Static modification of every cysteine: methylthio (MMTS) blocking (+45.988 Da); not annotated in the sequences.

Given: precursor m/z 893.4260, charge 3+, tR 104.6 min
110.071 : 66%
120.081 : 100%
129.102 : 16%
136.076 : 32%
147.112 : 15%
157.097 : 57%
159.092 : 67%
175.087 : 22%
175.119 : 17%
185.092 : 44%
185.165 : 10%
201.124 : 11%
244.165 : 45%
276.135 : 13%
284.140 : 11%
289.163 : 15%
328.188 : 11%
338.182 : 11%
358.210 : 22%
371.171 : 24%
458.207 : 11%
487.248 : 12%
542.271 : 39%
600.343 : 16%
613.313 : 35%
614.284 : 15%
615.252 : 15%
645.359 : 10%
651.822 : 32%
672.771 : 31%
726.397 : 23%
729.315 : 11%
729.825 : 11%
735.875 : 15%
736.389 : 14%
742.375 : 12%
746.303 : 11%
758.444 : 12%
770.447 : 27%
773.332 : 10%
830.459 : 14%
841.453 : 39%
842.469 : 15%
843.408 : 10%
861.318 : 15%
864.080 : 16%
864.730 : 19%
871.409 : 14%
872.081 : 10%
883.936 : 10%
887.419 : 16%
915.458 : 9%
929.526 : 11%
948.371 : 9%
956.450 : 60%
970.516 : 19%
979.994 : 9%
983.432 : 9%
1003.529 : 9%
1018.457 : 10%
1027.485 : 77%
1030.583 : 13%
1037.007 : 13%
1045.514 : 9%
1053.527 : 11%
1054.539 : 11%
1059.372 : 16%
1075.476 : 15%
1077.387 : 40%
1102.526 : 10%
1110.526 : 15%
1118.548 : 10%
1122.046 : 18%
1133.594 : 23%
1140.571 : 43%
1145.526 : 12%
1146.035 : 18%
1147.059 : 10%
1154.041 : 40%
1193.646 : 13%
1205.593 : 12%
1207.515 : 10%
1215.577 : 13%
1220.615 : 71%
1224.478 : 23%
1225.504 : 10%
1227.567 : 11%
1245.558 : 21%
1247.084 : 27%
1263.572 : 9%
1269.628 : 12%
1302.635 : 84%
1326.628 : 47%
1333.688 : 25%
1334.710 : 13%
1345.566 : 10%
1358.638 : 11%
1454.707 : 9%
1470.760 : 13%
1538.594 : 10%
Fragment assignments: y1 +R = 175.119 | y5 = 645.359 | y6 +L = 758.444 | y8 +NM = 1003.529 | y9 +D = 1118.548 | y10 +S = 1205.593 | y11 +P = 1302.635 | y11^2+ = 651.822 | y20^2+ = 1154.041 | b5 = 613.313 | b7 +EE = 871.409 | b8 +F = 1018.457 | b9 +G = 1075.476 | b11 +ST = 1263.572 | b11-H2O = 1245.558 | b12-H2O = 1358.638 | p-H2O^3+ = 887.419 | internal-YHLQ = 542.271 | H immonium = 110.071 | F immonium = 120.081 | Y immonium = 136.076
Candidates, best first:
  AYHLQEEFGSTLPSDNMLLDLER: 0.90
PTMs: none | Formula: C117H180N30O40S | Mass error: -4.9 ppm | Explained intensity: 28% | Cleavages seen: 13 of 22 | Protein match: Mitoguardin 2 (Miga2, A6JTY1) | Protein positions: 244-266 | Residues whose order the peaks leave open: A1-H3, L4-Q5, S10-T11, N16-M17, L19-E22
Looks chimeric with: SPWSM[Oxidation]DENLMHISYEAGILENPK, 3+, precursor 893.08. Ions: y1 = 147.112 | b2 = 185.092 | y2 = 244.165 | y3 = 358.210 | b3 = 371.171 | b4 = 458.207 | y7 = 770.447 | y9 = 970.516 | y10 = 1133.594 | y11 = 1220.615 | y13 = 1470.760

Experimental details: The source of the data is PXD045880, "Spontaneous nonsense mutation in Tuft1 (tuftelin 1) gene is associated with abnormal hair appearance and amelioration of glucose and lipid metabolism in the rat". Sample source (organism): Rattus norvegicus. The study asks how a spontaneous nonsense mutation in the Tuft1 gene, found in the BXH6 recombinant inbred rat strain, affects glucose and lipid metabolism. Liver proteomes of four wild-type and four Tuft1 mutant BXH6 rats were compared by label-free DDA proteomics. Liver powder solubilised in 1% SDS, reduced with TCEP, alkylated with MMTS, SP4 cleanup, Lys-C/trypsin digestion, C18 desalting; 50 cm C18 nanoLC, 120 min gradient, Orbitrap Exploris 480 DDA with FAIMS (-40/-60 V). The digest was prepared with trypsin. Mass spectrometer Orbitrap Exploris 480, fragmentation HCD.